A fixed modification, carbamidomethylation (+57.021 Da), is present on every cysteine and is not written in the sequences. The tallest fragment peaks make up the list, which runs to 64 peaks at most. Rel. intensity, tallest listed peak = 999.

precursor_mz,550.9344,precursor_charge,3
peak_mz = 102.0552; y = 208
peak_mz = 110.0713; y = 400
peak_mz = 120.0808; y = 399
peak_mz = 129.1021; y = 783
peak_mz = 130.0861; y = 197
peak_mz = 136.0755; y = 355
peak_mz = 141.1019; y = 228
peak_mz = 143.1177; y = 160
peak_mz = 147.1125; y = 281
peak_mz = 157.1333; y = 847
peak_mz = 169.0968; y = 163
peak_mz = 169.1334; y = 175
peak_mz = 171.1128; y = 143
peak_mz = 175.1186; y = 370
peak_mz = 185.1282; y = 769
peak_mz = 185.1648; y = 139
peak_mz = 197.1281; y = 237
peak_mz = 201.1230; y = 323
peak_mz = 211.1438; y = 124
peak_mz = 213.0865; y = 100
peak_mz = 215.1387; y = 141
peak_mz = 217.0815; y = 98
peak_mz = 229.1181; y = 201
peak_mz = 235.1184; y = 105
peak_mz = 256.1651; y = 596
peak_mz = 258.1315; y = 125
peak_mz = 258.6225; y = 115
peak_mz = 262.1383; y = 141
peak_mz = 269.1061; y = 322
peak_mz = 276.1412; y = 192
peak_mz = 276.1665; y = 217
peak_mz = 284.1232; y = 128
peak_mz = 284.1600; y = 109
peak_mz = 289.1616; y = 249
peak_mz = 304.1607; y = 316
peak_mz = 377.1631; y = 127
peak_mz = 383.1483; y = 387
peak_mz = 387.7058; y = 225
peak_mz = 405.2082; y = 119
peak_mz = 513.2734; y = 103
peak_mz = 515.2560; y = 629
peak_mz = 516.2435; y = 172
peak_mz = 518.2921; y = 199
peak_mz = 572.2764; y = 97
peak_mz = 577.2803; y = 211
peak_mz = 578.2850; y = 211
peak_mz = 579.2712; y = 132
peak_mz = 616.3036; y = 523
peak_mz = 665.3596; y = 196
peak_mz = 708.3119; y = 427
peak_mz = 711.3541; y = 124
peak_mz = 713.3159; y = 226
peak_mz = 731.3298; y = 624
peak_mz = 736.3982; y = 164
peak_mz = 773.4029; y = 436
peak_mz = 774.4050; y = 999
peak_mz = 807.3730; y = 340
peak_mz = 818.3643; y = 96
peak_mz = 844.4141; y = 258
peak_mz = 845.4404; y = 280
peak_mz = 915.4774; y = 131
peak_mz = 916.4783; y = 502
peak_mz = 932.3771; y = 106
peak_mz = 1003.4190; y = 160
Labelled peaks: y_1 at 175.1186, y_2 at 289.1616, y_4 at 515.2560, y_4^2 at 258.1315, y_5 at 616.3036, y_6 at 731.3298, y_7 at 844.4141, b_2 at 269.1061, b_3 at 383.1483, b_5 at 579.2712, b_6 at 708.3119, b_7 at 807.3730, y_6-H2O at 713.3159, imm E at 102.0552, imm H at 110.0713
Top candidate: MHNPVEVIDTPENR
Confidence in the match: 0.99
Monoisotopic mass: 1649.7832 Da | Precursor error: -1.1 ppm | Cleavages seen: 10 of 13 | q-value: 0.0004 | Observed mass: 1649.781 Da

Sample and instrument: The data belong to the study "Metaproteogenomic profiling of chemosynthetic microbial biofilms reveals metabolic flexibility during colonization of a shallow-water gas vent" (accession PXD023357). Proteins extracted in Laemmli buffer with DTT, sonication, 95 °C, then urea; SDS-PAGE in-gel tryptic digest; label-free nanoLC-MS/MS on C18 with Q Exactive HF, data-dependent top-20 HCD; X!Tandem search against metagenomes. Experimental condition: organism: microbial mat metagenome (Epsilon- and Gammaproteobacteria); material: filamentous microbial biofilm; setting: shallow-water marine gas vent, about 3 m depth; extract: total protein, Laemmli buffer and urea, in-gel trypsin digest; method: label-free nanoLC-MS/MS, C18, Q Exactive HF, data-dependent acquisition. Digestion enzyme: trypsin.